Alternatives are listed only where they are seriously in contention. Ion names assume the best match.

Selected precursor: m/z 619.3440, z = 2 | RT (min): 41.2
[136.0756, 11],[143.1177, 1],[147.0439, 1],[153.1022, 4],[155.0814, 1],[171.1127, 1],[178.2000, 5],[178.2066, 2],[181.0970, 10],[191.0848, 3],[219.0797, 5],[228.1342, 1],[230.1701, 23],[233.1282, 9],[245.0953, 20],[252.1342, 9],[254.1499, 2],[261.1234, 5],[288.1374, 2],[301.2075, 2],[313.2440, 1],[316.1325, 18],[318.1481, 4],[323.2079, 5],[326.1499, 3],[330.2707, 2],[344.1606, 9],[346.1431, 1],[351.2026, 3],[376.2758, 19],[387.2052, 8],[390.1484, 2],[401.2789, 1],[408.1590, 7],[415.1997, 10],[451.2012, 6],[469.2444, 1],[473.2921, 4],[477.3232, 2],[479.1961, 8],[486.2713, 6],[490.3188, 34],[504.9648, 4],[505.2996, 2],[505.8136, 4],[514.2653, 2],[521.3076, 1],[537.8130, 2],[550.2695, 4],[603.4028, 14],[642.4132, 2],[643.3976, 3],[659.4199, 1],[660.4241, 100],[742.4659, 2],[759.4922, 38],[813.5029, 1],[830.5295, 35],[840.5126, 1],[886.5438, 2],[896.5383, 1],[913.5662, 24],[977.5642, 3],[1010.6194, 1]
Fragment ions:
660.4241 → y4
759.4922 → y5
830.5295 → y6
490.3188 → y2
913.5662 → y7-CH4SO
230.1701 → intact tag
245.0953 → internal PM[Oxidation]
376.2758 → y1
316.1325 → internal PM[Oxidation]A
603.4028 → y3
136.0756 → immonium Y
415.1997 → b4-CH4SO
344.1606 → b3-CH4SO
233.1282 → a2
479.1961 → b4
408.1590 → b3
451.2012 → a4
219.0797 → internal M[Oxidation]A
261.1234 → b2
505.8136 → y8-CH4SO^2
318.1481 → internal M[Oxidation]AV
473.2921 → y2-NH3
191.0848 → internal M[Oxidation]A-CO
643.3976 → y4-NH3
977.5642 → y7
742.4659 → y5-NH3
537.8130 → y8^2
390.1484 → b3-H2O
642.4132 → y4-H2O
514.2653 → b5-CH4SO
143.1177 → internal AV-CO
813.5029 → y6-NH3
171.1127 → internal AV
1010.6194 → y8-CH4SO
228.1342 → internal LN
Rank 1: YPM[Oxidation]AVGLNK[TMT6plex]
Certainty: almost certain
Modified residues: oxidation on M3 and a TMT 6/10/11-plex tag on K9; Calculated mass: 1236.6739 Da; Bond coverage: 8 of 8; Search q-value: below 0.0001; Organism: Mus musculus; Order not shown by the fragments: none

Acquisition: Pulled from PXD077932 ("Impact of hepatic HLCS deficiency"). Species sampled: Mus musculus. Recorded for this sample: run type: fraction series; material: liver; genotype: Hlcs floxed; time: 24 h fasted; tmt mix: eGFP-injected control and iCre-injected Hlcs liver knockout; fraction: 14. Digestion protease: trypsin. For these measurements the instrument was Orbitrap Fusion Lumos and fragmentation was done by HCD.